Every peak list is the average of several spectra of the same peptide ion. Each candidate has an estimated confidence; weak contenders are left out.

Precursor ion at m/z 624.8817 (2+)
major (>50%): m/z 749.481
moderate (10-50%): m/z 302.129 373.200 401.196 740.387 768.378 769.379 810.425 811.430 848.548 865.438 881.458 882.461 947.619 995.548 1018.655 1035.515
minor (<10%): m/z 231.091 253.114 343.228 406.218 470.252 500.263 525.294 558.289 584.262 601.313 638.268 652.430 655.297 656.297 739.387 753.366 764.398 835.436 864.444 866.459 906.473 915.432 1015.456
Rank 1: TEAVVPPVIPVK
Posterior probability: 99%
Also possible: none in contention
Chemical formula: C59H101N13O16; Calculated mass: 1247.7489 Da; Backbone bonds with an ion: 6 of 11; Order not shown by the fragments: T1-E2, P7-I9, P10-K12
Labelled peaks:
231.091	b2
302.129	b3
343.228	y3
373.200	a4
401.196	b4
500.263	b5
652.430	y6
749.481	y7
848.548	y8
947.619	y9
1018.655	y10

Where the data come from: Organism of origin: Zea mays. Method used for fragmentation: CID.